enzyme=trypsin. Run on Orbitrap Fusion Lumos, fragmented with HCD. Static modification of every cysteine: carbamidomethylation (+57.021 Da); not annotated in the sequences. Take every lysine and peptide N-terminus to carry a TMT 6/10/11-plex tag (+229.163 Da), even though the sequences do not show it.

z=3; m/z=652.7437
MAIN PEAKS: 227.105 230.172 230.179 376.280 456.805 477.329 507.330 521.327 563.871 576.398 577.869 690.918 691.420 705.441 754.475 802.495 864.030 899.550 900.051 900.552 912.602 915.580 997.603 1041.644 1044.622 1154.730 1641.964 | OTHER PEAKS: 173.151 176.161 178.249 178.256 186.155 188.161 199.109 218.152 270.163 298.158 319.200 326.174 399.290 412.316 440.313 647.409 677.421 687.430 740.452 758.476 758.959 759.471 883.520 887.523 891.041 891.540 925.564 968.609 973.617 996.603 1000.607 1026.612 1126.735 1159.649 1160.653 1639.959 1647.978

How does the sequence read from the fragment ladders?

The precursor is at m/z 652.7437, its charge is 3+, and its neutral mass is 1955.209 Da.

From the C-terminus, the y series, with water plus one proton (19.018) as its origin:
y1 376.280: +357.262 = K(+229.16)
y2 477.329: +101.049 = T
y3 576.398: +99.069 = V
y4 705.441: +129.043 = E
y5 802.495: +97.054 = P
y6 915.580: +113.085 = L/I
y7 1044.622: +129.042 = E
y8 1159.649: +115.027 = D
Difference between MH+ and the last y ion: 796.57 = a gap (residues unknown)

b series, read from the N-terminus, beginning at a proton (1.007):
b2 440.313: +439.306 = a gap (could be L/I + P, after taking off the terminal +229.16, in either order)
b4 912.602: +472.289 = a gap (could be D + K(+229.16), in either order)
b5 1041.644: +129.042 = E
b6 1154.730: +113.086 = L/I

b 440.313 plus y 1159.649 differs from the neutral mass plus two protons by 357.26 = K(+229.16)

These steps get as far as [gap 439.306]KDELPEVTK, leaving the gaps open. Mass does not tell L from I, so L stands for either.

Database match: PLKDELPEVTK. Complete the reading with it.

The gap of 439.306 is [+229.1629]-PL, calculated 439.300.
Peptide mass: 1955.191 Da (calculated).

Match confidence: almost certain, 99%
Identified fragments: int. PE-CO 199.109, int. PE 227.105, tag ion 230.172, int. PEV 326.174, y(1) 376.280, b(3)^2 399.290, a(2) 412.316, b(2) 440.313, b(4)^2 456.805, y(2) 477.329, b(5)^2 521.327, y(3) 576.398, b(6)^2 577.869, y(4)-H2O 687.430, b(8)^2 690.918, b(8)^2+i 691.420, y(4) 705.441, b(9)^2 740.452, y(9)^2 758.959, y(5) 802.495, b(4) 912.602, y(6) 915.580, y(7)-H2O 1026.612, b(5) 1041.644, y(7) 1044.622, a(6) 1126.735, b(6) 1154.730, y(8) 1159.649, y(8)+i 1160.653